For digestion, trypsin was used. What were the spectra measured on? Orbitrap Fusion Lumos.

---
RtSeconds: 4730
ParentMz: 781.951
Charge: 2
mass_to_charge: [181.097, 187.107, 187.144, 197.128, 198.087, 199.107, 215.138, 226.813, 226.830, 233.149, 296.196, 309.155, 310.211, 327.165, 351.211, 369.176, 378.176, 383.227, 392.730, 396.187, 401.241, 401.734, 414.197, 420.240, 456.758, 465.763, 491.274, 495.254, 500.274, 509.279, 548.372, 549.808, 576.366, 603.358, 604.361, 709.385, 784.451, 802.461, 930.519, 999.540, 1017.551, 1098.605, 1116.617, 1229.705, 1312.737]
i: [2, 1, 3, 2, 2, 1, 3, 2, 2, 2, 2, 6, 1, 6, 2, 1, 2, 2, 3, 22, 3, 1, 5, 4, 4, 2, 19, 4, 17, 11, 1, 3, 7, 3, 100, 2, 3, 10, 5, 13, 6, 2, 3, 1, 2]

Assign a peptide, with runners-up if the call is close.
(+304.21)-DAIPTQSVLTIT, probability 99%

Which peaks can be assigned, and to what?
181.097: internal PT-H2O, 187.107: internal SV, 199.107: internal PT, 215.138: y2-H2O, 233.149: y2, 309.155: internal PTQ-H2O, 327.165: internal PTQ, 383.227: internal AIPT, 401.241: internal SVLT, 414.197: internal PTQS, 420.240: b1, 491.274: b2, 576.366: a3, 604.361: b3, 784.451: b5-H2O, 802.461: b5, 930.519: b6, 999.540: b7-H2O, 1017.551: b7, 1098.605: b8-H2O, 1116.617: b8, 1229.705: b9, 1312.737: b10-H2O

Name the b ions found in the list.
b1, b2, b3, b5, b6, b7, b8 and b9.

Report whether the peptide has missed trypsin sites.
Count: 0.